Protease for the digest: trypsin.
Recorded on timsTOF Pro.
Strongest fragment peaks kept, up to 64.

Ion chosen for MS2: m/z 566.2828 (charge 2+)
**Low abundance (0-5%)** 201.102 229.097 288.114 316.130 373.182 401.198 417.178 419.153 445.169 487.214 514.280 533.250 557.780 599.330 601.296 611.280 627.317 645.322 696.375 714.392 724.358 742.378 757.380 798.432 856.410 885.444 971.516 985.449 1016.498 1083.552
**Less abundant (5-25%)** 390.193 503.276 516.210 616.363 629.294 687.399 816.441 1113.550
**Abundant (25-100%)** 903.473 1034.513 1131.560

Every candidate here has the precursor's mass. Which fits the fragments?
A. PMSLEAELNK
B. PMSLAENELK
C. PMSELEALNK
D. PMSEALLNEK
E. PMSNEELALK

Select D (PMSEALLNEK).

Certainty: 99%
Peak identities: 390.19 [y3], 503.28 [y4], 616.36 [y5], 687.40 [y6], 816.44 [y7], 903.47 [y8], 1034.51 [y9], 229.10 [b2], 316.13 [b3], 445.17 [b4], 516.21 [b5], 629.29 [b6], 742.38 [b7], 856.41 [b8], 985.45 [b9], 599.33 [y5-NH3], 798.43 [y7-H2O], 1016.50 [y9-H2O], 611.28 [b6-H2O], 724.36 [b7-H2O], 201.10 [a2], 417.18 [a4], 601.30 [a6], 557.78 [precursor-NH3^2], 1131.56 [precursor], 401.20 [internal-SEAL]